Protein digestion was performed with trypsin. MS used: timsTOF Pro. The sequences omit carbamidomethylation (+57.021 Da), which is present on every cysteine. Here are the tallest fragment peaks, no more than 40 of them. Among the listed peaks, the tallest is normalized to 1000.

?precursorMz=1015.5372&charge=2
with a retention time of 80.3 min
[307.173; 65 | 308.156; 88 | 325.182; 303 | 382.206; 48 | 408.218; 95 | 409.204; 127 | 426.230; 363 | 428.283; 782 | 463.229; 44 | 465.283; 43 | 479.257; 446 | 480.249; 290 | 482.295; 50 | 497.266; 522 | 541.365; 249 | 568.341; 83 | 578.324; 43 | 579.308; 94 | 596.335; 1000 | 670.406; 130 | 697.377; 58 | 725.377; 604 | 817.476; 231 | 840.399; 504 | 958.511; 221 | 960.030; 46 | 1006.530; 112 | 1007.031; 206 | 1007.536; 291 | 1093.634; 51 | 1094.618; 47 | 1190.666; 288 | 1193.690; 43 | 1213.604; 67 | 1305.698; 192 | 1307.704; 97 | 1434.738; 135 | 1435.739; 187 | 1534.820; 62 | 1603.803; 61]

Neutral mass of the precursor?
Applying (m/z − 1.00728) × 2 yields 2029.060 Da.

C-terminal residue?
Lysine, i.e. K.

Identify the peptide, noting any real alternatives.
NPLTAVEDPYLFELPALK
Certainty: 99%

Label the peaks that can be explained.
596.335 b6, 428.283 y4, 725.377 b7, 497.266 b5, 840.399 b8, 479.257 b5-H2O, 426.230 b4, 325.182 b3, 1007.536 precursor-NH3^2 13C, 1190.666 y10, 541.365 y5, 817.476 y7, 958.511 y17^2, 1007.031 precursor-NH3^2, 1305.698 y11, 1435.739 y12 13C, 1434.738 y12, 670.406 y6, 409.204 b4-NH3, 1006.530 precursor-H2O^2, 408.218 b4-H2O, 579.308 b6-NH3, 308.156 b3-NH3, 568.341 a6, 1213.604 b11, 307.173 b3-H2O, 697.377 a7, 482.295 int PLTAV, 578.324 b6-H2O

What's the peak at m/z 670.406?
m/z 670.406 represents y6, namely the last 6 residues (ELPALK), charge 1+.

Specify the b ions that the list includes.
b3, b4, b5, b6, b7, b8 and b11.

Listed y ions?
y4, y5, y6, y7, y10, y11, y12 and y17.

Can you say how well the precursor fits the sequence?
The expected m/z is 1015.5459, making the error -8.5 ppm.